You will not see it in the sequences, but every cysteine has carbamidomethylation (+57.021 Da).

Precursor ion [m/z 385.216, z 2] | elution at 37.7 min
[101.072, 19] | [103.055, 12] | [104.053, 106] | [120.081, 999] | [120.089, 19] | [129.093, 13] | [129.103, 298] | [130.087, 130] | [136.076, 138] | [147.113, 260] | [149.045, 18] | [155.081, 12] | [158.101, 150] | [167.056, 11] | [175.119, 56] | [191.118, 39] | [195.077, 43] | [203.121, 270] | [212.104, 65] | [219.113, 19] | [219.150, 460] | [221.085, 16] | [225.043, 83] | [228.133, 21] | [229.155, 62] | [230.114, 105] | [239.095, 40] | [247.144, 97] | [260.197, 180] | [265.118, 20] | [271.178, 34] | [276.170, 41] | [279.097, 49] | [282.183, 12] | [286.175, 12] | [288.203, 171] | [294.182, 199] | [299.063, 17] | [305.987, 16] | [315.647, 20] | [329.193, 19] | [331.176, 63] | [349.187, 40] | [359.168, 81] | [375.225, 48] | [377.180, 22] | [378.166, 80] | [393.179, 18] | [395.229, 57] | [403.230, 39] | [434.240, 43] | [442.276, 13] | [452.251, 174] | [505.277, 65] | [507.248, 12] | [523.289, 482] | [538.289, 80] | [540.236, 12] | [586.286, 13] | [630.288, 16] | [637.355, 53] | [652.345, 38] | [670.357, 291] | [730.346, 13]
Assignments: 147.113 is y1+; 294.182 is y2+; 395.229 is y3+; 452.251 is y4+; 523.289 is y5+; 670.357 is y6+; 247.144 is b2+; 129.103 is y1-H2O+; 130.087 is y1-NH3+; 276.170 is y2-H2O+; 434.240 is y4-H2O+; 505.277 is y5-H2O+; 652.345 is y6-H2O+; 219.150 is a2+; 191.118 is FA-CO internal; 212.104 is AGT-H2O internal; 219.113 is FA internal; 230.114 is AGT internal; 377.180 is FAGT internal; 120.081 is imm F
Shortlist:
  VFAGTFK (prob. 99%)
Formula: C38H56N8O9
Monoisotopic mass: 768.4170 Da
Bonds covered: 6 of 6
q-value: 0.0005
Precursor neutral mass: 768.417 Da

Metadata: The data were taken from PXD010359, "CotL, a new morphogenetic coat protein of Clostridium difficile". Source species: Clostridioides difficile 630. Protease: trypsin. Instrument used: Q Exactive HF. Fragmentation used: HCD.